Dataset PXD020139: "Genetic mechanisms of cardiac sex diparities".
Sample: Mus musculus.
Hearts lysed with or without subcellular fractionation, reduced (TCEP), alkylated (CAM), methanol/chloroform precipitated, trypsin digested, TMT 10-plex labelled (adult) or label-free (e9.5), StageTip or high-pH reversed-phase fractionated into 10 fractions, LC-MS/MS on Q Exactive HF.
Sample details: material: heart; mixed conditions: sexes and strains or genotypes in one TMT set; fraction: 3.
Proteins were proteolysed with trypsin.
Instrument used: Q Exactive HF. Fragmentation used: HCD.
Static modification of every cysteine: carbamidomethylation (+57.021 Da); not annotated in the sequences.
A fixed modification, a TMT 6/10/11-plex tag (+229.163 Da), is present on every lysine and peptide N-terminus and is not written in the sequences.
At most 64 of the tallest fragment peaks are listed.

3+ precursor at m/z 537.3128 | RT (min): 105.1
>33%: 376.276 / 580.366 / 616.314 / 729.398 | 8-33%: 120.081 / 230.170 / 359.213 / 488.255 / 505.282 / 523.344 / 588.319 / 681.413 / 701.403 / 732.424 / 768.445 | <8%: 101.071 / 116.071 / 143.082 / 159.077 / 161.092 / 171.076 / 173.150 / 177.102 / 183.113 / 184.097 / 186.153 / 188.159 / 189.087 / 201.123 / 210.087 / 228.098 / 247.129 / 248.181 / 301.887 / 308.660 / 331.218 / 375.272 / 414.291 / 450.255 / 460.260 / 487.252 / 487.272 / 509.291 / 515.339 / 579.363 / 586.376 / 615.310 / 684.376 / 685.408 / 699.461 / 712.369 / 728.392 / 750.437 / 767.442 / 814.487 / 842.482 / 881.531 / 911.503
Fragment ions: [(616.314, "b3"), (729.398, "b4"), (580.366, "y3"), (376.276, "y1"), (488.255, "b2"), (523.344, "y2"), (588.319, "a3"), (230.170, "cleaved tag"), (768.445, "y5"), (701.403, "a4"), (120.081, "F immonium"), (681.413, "y4"), (359.213, "b1"), (171.076, "int(ST-H2O)"), (842.482, "b5"), (911.503, "b6-H2O"), (460.260, "a2"), (101.071, "Q immonium"), (331.218, "a1"), (161.092, "int(ST-CO)"), (183.113, "int(LS-H2O)"), (750.437, "y5-H2O"), (159.077, "int(TG)"), (189.087, "int(ST)"), (814.487, "a5"), (881.531, "y6"), (201.123, "int(LS)"), (712.369, "b4-NH3")]
Possible peptides:
  EEQLLSTGFK | confident
Calculated mass: 1608.9129 Da
Matched intensity: 84%
Cleavages seen: 9 of 9
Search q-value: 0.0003
Taxon: Mus musculus
Measured neutral mass: 1608.917 Da
Residues the ladder does not order: none